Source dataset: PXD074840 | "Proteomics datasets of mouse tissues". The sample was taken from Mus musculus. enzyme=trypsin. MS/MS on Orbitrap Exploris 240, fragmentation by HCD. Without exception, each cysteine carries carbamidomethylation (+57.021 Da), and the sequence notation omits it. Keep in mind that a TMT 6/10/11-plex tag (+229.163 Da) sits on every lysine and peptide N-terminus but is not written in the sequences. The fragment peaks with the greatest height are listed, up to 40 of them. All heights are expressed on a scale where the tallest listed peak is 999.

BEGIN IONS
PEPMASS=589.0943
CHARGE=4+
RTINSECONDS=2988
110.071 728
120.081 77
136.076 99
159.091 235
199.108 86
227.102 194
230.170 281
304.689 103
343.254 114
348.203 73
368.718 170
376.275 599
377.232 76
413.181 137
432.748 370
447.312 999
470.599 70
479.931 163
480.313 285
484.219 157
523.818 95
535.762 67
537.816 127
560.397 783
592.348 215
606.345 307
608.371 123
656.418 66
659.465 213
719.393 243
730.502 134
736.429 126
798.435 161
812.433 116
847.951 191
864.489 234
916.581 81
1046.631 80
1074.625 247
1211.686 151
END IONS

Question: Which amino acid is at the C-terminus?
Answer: Lysine, written K.

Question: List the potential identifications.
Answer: LHQQQPLHPEWAVLAK
Posterior probability: 0.99

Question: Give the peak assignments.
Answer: H immonium at 110.071 | W immonium at 159.091 | int(PE-28) at 199.108 | int(PE) at 227.102 | whole tag at 230.170 | b_3^2 at 304.689 | b_1 at 343.254 | int(PLH) at 348.203 | b_4^2 at 368.718 | y_1 at 376.275 | int(PEW) at 413.181 | b_5^2 at 432.748 | y_2 at 447.312 | b_10^3 at 479.931 | b_2 at 480.313 | int(PEWA) at 484.219 | b_7^2 at 537.816 | y_3 at 560.397 | b_8^2 at 606.345 | b_3 at 608.371 | y_4 at 659.465 | b_10^2 at 719.393 | y_5 at 730.502 | b_4 at 736.429 | b_11^2 at 812.433 | b_12^2 at 847.951 | b_5 at 864.489 | y_6 at 916.581 | a_7 at 1046.631 | b_7 at 1074.625 | b_8 at 1211.686

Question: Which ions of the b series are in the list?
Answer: b1, b2, b3, b4, b5, b7, b8, b10, b11 and b12.

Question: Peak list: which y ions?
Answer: y1, y2, y3, y4, y5 and y6.